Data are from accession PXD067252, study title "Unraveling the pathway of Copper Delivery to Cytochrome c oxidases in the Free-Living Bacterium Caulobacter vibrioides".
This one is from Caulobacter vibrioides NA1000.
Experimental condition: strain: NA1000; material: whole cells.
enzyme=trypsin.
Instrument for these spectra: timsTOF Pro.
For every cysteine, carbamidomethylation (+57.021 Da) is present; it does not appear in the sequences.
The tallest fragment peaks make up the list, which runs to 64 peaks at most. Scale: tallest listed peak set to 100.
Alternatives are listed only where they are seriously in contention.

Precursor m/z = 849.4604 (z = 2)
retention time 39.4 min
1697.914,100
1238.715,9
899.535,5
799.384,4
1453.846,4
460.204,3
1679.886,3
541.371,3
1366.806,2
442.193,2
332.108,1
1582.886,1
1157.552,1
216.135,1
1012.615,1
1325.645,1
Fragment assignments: 541.371 = y5; 899.535 = y8 +PFN; 1012.615 = y9 +L; 1238.715 = y11 +PE; 1366.806 = y12 +K; 1453.846 = y13 +S; 1582.886 = y14 +E; 332.108 = b3 +DES; 460.204 = b4 +K; 799.384 = b7 +PEL; 1157.552 = b10 +PFN; 1325.645 = b12 +PA; 442.193 = b4-H2O; 1697.914 = prec
Putative peptide: DESKPELPFNPALLK
P(correct): 99%
Modifications: none; Chemical formula: C78H124N18O24; Calculated monoisotopic mass: 1696.9036 Da; Precursor error: +1.6 ppm; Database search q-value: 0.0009; Protein: DNA-directed RNA polymerase subunit alpha (rpoA, B8H4F8); Species: Caulobacter vibrioides; Observed mass: 1696.906 Da; Peptide ends: one end was not made by the enzyme